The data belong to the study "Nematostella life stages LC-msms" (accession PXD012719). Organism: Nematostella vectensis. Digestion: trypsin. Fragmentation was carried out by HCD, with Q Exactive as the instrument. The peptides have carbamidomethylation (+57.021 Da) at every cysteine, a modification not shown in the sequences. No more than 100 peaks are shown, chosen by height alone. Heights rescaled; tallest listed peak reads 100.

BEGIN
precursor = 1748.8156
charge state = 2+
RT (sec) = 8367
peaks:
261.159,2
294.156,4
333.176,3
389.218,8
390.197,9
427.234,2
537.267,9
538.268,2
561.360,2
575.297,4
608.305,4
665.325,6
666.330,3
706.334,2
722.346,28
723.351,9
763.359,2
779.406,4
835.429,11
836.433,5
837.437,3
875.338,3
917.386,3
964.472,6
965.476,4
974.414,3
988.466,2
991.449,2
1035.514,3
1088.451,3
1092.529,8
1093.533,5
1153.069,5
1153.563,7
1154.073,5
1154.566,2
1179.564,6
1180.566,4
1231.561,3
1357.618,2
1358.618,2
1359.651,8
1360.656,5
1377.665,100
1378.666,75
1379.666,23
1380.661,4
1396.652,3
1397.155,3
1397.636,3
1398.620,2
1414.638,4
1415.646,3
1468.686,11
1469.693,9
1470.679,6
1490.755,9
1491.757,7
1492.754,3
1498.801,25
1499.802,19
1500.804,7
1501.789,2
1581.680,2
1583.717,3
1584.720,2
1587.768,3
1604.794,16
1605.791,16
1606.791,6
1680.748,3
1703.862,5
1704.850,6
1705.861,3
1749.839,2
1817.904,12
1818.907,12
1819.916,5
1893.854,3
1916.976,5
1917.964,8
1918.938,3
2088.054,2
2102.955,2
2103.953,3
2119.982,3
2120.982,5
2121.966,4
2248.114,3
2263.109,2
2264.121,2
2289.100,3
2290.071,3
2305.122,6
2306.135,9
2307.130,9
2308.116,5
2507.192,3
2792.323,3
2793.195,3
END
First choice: LFQWMGPMGSDCGIVNVNIPTSGAEIGGAFGGEK (secure)
Mods: only the fixed ones | Monoisotopic mass: 3495.6261 Da | Precursor mass error: -2.7 ppm | Matched intensity: 68% | Backbone bonds with an ion: 23 of 33 | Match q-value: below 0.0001 | Taxon: Nematostella vectensis | Observed mass: 3495.617 Da | Stretches of unproven order: L1-F2, P7-M8, G9-I14, P20-T21, G32-K34
Assigned peaks: 261.16 = b2; 333.18 = y3; 389.22 = b3; 390.20 = y4; 537.27 = y5; 538.27 = y5 M+1; 575.30 = b4; 608.31 = y6; 665.33 = y7; 666.33 = y7 M+1; 706.33 = b5; 722.35 = y8; 723.35 = y8 M+1; 763.36 = b6; 835.43 = y9; 836.43 = y9 M+1; 837.44 = y9 M+2; 964.47 = y10; 965.48 = y10 M+1; 974.41 = b8-NH3; 991.45 = b8; 1035.51 = y11; 1092.53 = y12; 1093.53 = y12 M+1; 1179.56 = y13; 1180.57 = y13 M+1; 1359.65 = y15-H2O; 1360.66 = y15-H2O M+1; 1377.67 = y15; 1378.67 = y15 M+1; 1379.67 = y15 M+2; 1380.66 = y15 M+3; 1490.76 = y16; 1491.76 = y16 M+1; 1492.75 = y16 M+2; 1587.77 = y17-NH3; 1604.79 = y17; 1605.79 = y17 M+1; 1606.79 = y17 M+2; 1703.86 = y18; 1817.90 = y19; 1818.91 = y19 M+1; 1819.92 = y19 M+2; 1916.98 = y20; 1917.96 = y20 M+1; 2102.96 = b19-NH3; 2103.95 = b19-NH3 M+1; 2119.98 = b19; 2120.98 = b19 M+1